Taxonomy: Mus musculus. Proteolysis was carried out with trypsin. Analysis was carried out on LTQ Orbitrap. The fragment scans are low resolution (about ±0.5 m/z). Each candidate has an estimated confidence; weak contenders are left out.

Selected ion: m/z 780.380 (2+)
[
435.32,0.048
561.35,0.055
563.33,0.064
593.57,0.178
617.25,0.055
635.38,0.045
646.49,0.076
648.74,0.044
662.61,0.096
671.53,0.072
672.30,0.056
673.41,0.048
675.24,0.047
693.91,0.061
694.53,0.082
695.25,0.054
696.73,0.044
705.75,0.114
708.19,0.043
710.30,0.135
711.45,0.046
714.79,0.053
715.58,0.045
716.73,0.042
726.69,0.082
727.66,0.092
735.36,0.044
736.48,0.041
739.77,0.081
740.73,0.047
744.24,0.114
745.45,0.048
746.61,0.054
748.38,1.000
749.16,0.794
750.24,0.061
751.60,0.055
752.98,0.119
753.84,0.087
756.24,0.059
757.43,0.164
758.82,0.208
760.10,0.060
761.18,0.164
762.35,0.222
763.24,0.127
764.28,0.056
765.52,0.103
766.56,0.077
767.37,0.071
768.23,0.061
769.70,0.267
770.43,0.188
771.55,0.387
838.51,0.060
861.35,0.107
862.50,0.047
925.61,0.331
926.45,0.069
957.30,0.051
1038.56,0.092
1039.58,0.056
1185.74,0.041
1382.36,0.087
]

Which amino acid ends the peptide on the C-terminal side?
That is arginine (R).

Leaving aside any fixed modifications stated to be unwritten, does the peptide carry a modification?
Yes; oxidation on M9.

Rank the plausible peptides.
TASDFISKM[Oxidation]QYPR - secure

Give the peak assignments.
771.55 (precursor-18^2), 925.61 (y(7)), 593.57 (y(9)^2), 710.30 (y(5)), 1038.56 (y(8)), 694.53 (y(11)^2), 926.45 (y(7) 13C), 563.33 (y(4)), 838.51 (y(6)), 1039.58 (y(8) 13C), 617.25 (b(6)-18), 435.32 (y(3)), 711.45 (y(5) 13C), 635.38 (b(6)), 1185.74 (y(9))